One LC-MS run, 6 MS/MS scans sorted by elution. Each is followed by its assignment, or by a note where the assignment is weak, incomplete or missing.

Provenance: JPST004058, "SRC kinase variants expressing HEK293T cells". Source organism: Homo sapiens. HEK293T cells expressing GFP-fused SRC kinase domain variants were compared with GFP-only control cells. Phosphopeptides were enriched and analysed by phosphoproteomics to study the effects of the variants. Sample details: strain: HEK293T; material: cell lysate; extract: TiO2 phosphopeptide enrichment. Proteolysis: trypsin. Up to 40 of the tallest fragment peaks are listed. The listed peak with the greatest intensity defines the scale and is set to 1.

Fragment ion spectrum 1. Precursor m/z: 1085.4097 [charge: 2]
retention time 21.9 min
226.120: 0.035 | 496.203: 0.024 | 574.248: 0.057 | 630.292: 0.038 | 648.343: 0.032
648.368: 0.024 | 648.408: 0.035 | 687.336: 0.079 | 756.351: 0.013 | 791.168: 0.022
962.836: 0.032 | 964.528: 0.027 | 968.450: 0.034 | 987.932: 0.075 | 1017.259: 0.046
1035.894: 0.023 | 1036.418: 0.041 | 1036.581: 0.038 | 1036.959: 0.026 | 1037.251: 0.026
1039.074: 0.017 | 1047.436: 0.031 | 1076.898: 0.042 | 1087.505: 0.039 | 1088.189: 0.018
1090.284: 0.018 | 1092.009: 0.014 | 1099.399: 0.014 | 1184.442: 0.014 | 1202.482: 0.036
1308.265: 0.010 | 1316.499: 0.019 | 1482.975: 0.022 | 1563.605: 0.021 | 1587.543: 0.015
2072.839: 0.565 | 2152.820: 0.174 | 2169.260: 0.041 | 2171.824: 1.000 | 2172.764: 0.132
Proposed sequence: KDSNELS[Phospho]DSAGEEDS[Phospho]ADLK
Confidence: 50%
Runners-up: KDSNELSDS[Phospho]AGEEDS[Phospho]ADLK - 5%
Precursor neutral mass: 2168.805 Da
Peaks accounted for (top candidate): 687.336 is b6, 574.248 is b5, 1076.898 is parent-17^2+, 1036.418 is parent-98^2+, 226.120 is b2-18, 1316.499 is y12, 1184.442 is b11, 756.351 is b7-98

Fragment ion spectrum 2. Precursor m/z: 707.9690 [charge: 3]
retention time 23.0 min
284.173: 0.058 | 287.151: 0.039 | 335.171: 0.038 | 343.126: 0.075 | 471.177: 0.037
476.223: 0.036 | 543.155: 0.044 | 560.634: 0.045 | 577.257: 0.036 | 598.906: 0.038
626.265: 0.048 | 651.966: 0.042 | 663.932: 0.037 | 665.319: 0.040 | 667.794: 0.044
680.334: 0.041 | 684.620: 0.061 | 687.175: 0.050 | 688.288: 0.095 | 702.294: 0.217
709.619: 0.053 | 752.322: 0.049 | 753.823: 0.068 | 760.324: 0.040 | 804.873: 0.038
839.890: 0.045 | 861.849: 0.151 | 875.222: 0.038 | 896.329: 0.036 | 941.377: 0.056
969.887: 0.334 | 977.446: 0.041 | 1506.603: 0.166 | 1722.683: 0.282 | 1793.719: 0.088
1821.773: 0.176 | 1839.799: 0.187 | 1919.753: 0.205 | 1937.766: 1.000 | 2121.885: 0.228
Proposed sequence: AIGSASEGAQSS[Phospho]LQEVY[Phospho]HK
Confidence: 45%
Runners-up: AIGSASEGAQS[Phospho]SLQEVY[Phospho]HK - 35%
Precursor neutral mass: 2120.885 Da
Peaks accounted for (top candidate): 1937.766 is y17, 1722.683 is y14, 2121.885 is parent, 702.294 is parent-17^3+, 1919.753 is y17-18, 1839.799 is y17-98, 1506.603 is y12, 861.849 is y14^2+, 1793.719 is y15, 284.173 is y2, 626.265 is y4

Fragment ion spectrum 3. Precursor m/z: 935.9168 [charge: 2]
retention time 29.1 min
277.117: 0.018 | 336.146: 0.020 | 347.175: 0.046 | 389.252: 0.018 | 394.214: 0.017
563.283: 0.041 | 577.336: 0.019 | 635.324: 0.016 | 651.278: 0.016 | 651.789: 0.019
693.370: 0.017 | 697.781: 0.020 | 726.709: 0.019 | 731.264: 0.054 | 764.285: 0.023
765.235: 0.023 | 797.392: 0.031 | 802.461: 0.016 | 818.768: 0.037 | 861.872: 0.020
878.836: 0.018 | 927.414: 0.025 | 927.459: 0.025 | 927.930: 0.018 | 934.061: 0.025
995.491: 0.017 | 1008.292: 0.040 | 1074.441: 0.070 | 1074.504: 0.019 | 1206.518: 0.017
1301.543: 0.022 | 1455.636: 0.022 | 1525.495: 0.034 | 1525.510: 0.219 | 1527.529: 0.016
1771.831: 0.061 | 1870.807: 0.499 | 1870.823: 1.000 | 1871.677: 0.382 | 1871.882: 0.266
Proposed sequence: KVYENYPTY[Phospho]DLTER
Confidence: 30%
Runners-up: KVYENYPTYDLT[Phospho]ER - 25%
Precursor neutral mass: 1869.819 Da
Peaks accounted for (top candidate): 1870.823 is parent, 1074.441 is y8, 797.392 is b6, 927.414 is parent-17^2+, 995.491 is b8

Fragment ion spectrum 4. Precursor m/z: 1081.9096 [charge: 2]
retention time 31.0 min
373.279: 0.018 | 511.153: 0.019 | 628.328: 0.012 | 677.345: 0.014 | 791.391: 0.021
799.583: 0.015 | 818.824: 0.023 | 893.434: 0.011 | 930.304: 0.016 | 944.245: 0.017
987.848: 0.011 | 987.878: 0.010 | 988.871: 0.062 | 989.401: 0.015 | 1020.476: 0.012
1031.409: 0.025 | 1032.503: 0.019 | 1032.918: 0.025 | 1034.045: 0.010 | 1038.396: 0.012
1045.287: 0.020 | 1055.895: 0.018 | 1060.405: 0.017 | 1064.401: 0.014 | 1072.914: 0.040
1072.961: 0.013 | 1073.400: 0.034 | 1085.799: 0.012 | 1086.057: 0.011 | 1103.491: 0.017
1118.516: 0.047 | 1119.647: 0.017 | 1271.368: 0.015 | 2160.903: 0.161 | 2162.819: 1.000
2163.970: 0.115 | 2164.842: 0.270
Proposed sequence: STPY[Phospho]SAY[Phospho]DPETYTGHWK
Confidence: 30%
Runners-up: ST[Phospho]PYSAY[Phospho]DPETYTGHWK - 20%; STPY[Phospho]S[Phospho]AYDPETYTGHWK - 15%; ST[Phospho]PY[Phospho]SAYDPETYTGHWK - 15%
Precursor neutral mass: 2161.805 Da
Peaks accounted for (top candidate): 2162.819 is parent, 1118.516 is y9, 1072.914 is parent-18^2+, 1073.400 is parent-17^2+, 1032.918 is parent-98^2+, 791.391 is y6, 1045.287 is b8, 511.153 is b4-18, 1271.368 is b10, 628.328 is y5, 1038.396 is y16^2+, 987.878 is y15^2+

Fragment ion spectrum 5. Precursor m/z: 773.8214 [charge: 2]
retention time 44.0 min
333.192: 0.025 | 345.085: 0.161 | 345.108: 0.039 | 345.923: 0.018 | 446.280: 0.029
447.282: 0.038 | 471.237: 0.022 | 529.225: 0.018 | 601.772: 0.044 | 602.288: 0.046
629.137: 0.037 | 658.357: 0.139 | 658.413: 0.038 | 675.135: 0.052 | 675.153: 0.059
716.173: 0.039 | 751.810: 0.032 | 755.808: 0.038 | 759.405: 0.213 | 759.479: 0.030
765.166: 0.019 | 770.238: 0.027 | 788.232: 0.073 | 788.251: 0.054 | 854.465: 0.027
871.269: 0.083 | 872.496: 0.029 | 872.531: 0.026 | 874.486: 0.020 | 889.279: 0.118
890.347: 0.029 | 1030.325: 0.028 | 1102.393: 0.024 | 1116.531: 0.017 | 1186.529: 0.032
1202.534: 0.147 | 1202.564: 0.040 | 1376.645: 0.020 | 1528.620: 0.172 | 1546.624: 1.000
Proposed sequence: TY[Phospho]SY[Phospho]LTPDLWK
Confidence: 98%
Modifications: phosphorylation on Y2 and phosphorylation on Y4
From protein: Small ribosomal subunit protein uS5 (RPS2, P15880)
Precursor neutral mass: 1545.628 Da
Peaks accounted for: 1546.624 is parent, 759.405 is y6, 345.085 is b2, 658.357 is y5, 889.279 is b6, 871.269 is b6-18, 788.232 is b5, 675.153 is b4, 601.772 is y9^2+, 1202.564 is y9, 872.496 is y7, 446.280 is y3, 854.465 is y7-18, 333.192 is y2

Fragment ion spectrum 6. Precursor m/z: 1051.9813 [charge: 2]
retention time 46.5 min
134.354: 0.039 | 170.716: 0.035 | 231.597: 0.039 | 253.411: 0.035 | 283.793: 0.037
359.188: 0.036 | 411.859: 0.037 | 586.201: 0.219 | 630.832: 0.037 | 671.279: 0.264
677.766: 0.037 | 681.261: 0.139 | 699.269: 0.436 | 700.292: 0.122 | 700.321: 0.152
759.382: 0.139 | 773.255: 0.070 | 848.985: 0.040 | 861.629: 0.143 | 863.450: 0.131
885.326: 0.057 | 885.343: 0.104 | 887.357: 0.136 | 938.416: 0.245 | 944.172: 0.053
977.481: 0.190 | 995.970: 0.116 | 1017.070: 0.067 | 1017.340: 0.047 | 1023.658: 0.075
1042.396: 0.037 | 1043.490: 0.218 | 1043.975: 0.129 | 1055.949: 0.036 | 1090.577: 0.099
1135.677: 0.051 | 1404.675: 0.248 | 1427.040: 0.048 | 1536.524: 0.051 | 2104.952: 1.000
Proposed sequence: NLY[Phospho]DIGEQLDSEDLASLK
Confidence: 90%
Modifications: phosphorylation on Y3
From protein: Caspase-8 (CASP8, Q14790)
Precursor neutral mass: 2101.948 Da
Peaks accounted for: 699.269 is b5, 671.279 is a5, 1404.675 is y13, 938.416 is y16^2+, 586.201 is b4, 977.481 is y9, 681.261 is b5-18, 759.382 is y14^2+, 885.343 is b7, 1090.577 is y10